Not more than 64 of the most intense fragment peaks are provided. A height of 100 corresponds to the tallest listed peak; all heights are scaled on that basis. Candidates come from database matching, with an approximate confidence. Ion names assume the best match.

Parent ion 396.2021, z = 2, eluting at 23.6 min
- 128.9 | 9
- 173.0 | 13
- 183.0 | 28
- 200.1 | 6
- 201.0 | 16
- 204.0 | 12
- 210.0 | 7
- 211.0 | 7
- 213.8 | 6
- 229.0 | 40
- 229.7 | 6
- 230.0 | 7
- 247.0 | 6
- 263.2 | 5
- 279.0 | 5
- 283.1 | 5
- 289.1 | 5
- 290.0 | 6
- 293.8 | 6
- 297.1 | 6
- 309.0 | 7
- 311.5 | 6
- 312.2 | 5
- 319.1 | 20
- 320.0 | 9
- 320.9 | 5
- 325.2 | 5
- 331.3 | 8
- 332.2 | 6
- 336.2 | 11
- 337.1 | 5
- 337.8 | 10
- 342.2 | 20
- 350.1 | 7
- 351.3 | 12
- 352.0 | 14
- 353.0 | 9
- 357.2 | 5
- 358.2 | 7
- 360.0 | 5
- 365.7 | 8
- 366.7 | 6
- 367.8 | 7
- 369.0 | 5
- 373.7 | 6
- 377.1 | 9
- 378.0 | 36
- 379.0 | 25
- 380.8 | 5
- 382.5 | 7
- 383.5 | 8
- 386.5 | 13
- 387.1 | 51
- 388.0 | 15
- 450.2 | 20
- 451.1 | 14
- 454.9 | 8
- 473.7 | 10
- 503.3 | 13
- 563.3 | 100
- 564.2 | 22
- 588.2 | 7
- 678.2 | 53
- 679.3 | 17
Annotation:
201.0 → a2
204.0 → y2
211.0 → b2-H2O
229.0 → b2
319.1 → y3
342.2 → b3
387.1 → precursor-H2O++
450.2 → y4
563.3 → y5
564.2 → y5 isotope
588.2 → b5
678.2 → y6
679.3 → y6 isotope
Candidate peptides:
#1 IDLMN(+0.98)GK | 98%
PTMs: deamidation on N5 | Intensity explained: 46% | Protein: Galectin (A0AAU7BBE0) | Location: 46-52

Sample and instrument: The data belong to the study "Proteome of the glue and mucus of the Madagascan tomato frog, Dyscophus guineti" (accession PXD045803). Sampled organism(s): Dyscophus guineti. Sample details: time: adult. Proteins were proteolysed with trypsin. Spectrometer: Q Exactive. MS2 resolution: low (0.5 m/z tolerance).